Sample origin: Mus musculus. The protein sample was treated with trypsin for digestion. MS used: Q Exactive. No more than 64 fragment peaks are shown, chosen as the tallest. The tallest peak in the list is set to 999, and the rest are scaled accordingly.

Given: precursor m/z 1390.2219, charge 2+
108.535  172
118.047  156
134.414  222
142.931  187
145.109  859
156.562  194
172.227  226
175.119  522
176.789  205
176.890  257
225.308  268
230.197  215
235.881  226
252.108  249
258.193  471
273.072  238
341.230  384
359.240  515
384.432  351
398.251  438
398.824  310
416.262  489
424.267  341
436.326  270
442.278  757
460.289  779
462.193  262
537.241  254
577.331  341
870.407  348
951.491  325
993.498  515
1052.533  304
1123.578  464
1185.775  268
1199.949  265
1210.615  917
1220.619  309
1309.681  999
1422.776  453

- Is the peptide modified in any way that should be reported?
  Yes. Mods: an iTRAQ 4-plex tag on the N-terminus.

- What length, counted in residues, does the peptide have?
  Length: 25 residues.

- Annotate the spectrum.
  145.109 is cleaved tag; 175.119 is y1; 230.197 is a1; 252.108 is int(NH); 258.193 is b1; 341.230 is b2-H2O; 359.240 is b2; 442.278 is b3-H2O; 460.289 is b3; 577.331 is y5; 951.491 is y9; 993.498 is b8; 1052.533 is y10; 1123.578 is y11; 1210.615 is y12; 1220.619 is b10; 1309.681 is y13; 1422.776 is y14

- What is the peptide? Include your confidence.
  [+144.1021]-LTTPTYGDLNHLVSATMSGVTTSLR (firm)